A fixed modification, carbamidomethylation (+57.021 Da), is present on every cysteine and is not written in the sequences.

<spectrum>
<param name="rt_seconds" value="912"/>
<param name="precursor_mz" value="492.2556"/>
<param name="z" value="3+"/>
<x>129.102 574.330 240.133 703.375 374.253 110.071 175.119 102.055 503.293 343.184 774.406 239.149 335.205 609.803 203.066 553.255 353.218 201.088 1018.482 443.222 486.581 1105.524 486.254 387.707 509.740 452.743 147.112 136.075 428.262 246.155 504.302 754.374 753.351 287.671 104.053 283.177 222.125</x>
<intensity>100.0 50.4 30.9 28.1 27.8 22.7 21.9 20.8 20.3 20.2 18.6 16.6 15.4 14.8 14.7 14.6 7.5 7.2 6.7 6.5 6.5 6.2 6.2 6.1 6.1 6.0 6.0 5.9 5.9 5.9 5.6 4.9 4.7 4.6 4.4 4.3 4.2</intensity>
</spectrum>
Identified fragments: 102.055 is immonium E | 175.119 is y(1) | 201.088 is int(EA) | 203.066 is int(SD) | 239.149 is b(2)-H2O | 240.133 is b(2)-NH3 | 246.155 is y(2) | 287.671 is y(5)²⁺ | 343.184 is y(6)-H2O²⁺ | 353.218 is b(3)-NH3 | 374.253 is y(3) | 387.707 is y(7)²⁺ | 443.222 is y(8)-H2O²⁺ | 486.254 is precursor-H2O³⁺ | 486.581 is precursor-NH3³⁺ | 503.293 is y(4) | 509.740 is y(9)²⁺ | 553.255 is y(10)²⁺ | 574.330 is y(5) | 609.803 is y(11)²⁺ | 703.375 is y(6) | 754.374 is b(7)-H2O | 774.406 is y(7) | 1018.482 is y(9) | 1105.524 is y(10)
Sequence: QKISDEAEAEKAR
P(correct): 0.99
Mods: none
Intensity explained: 67%
Backbone bonds with an ion: 10 of 12

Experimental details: Species of origin: Dreissena polymorpha. Proteins were proteolysed with trypsin. Instrument | Q Exactive.